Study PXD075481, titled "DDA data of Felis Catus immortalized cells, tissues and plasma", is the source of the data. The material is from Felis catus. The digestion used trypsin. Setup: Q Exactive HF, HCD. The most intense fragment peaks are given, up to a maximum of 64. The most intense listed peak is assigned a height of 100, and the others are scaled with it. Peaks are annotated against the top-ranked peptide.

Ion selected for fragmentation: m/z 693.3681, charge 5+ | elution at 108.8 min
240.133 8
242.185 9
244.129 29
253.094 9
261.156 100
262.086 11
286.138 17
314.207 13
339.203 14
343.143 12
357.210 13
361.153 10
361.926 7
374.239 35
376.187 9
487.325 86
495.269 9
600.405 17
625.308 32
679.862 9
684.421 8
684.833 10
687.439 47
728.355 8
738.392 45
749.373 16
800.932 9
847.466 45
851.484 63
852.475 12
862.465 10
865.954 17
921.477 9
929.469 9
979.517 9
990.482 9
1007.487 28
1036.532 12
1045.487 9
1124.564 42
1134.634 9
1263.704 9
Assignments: 261.156 = y2 +NK; 374.239 = y3 +I; 487.325 = y4 +L; 600.405 = y5 +I; 687.439 = y6 +S; 847.466 = y7 +C(cam); 1007.487 = y8 +C(cam); 242.185 = b2 +LK; 357.210 = b3 +D; 625.308 = b5 +HM; 738.392 = b6 +L; 851.484 = b7 +I; 1134.634 = b10 +PVS; 679.862 = b12 2+ +HS; 800.932 = b14 2+ +EL; 1036.532 = b18 2+; 244.129 = y2-NH3; 990.482 = y8-NH3; 979.517 = y17-H2O 2+; 339.203 = b3-H2O; 253.094 = internal-DH; 262.086 = internal-TC(cam); 286.138 = internal-DGL; 314.207 = internal-SIL; 343.143 = internal-C(cam)SI-H2O; 361.153 = internal-C(cam)SI; 495.269 = internal-HMLI
Assignment: LKDHMLIPVSHSELEKVDGLLTC(cam)C(cam)SILINK
How sure: 99%
Mods: carbamidomethylation on C23 and carbamidomethylation on C24
Calculated monoisotopic mass: 3461.8085 Da
Cleavages seen: 16 of 29
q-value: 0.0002
Protein: Dimethylargininase (DDAH1, A0ABI7YPM5)
Species: Felis catus